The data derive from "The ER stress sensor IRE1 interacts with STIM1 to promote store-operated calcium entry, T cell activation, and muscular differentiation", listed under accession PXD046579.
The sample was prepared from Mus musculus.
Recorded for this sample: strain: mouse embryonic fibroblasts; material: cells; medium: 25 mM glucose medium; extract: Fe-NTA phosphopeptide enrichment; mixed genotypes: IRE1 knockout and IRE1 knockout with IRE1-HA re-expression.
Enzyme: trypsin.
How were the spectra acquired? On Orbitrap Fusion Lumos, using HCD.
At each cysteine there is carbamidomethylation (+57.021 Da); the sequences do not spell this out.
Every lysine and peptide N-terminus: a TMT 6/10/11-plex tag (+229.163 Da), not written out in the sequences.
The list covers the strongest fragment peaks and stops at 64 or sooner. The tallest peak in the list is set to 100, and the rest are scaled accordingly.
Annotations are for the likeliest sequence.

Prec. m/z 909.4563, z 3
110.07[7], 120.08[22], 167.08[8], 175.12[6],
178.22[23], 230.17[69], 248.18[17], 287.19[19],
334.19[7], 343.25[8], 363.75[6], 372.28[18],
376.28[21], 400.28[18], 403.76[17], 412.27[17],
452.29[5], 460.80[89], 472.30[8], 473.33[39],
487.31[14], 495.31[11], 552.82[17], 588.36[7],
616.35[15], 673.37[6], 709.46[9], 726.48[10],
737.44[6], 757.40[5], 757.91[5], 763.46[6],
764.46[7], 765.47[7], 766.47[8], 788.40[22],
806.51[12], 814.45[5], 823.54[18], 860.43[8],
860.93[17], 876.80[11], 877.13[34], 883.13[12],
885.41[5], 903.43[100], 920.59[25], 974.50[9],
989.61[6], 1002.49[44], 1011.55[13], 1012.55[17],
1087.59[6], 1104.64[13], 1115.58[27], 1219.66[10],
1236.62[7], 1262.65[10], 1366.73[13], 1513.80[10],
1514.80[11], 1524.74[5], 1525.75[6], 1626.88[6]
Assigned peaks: y1 +K at 376.28, y2 +P at 473.33, y4 +PR at 726.48, y4++ at 363.75, y5 +P at 823.54, y5++ at 412.27, y6 +P at 920.59, y6++ at 460.80, y7 +S[Phospho] at 1087.59, b1 +G at 287.19, b2 +I at 400.28, b3 +S at 487.31, b4 +E at 616.35, b5 +G at 673.37, b6 +D at 788.40, b7 +D at 903.43, b8 +V at 1002.49, b9 +L at 1115.58, b10 +F at 1262.65, b12 +FD at 1524.74, y4-NH3 at 709.46, y5-NH3 at 806.51, y5-NH3++ at 403.76, y6-NH3++ at 452.29, y7-H3PO4 at 989.61, y7-H3PO4++ at 495.31, y8-H3PO4 at 1104.64, y8-H3PO4++ at 552.82, y9-H3PO4 at 1219.66, y10-H3PO4 at 1366.73, y11-H3PO4 at 1513.80, y11-H3PO4++ at 757.40, y12-H3PO4 at 1626.88, b7-H2O at 885.41, a2 at 372.28, a4 at 588.36, a8 at 974.50, precursor-H3PO4+++ at 876.80, Imm-F at 120.08, tag ion at 230.17, y11-H3PO4++ isotope at 757.91, precursor-H3PO4+++ isotope at 877.13, y11-H3PO4 isotope at 1514.80, b12 isotope at 1525.75
Top hit: GISEGDDVLFFDDS[Phospho]PPPRPK
Confidence in the match: 0.99
PTMs: phosphorylation on S14; Formula: C114[13C]8H187N26[15N]2O40P; Calculated mass: 2725.3406 Da; Explained intensity: 81%; Bonds covered: 17 of 19; Organism: Mus musculus; Neutral mass: 2725.347 Da; Stretches of unproven order: F11-D12, P17-R18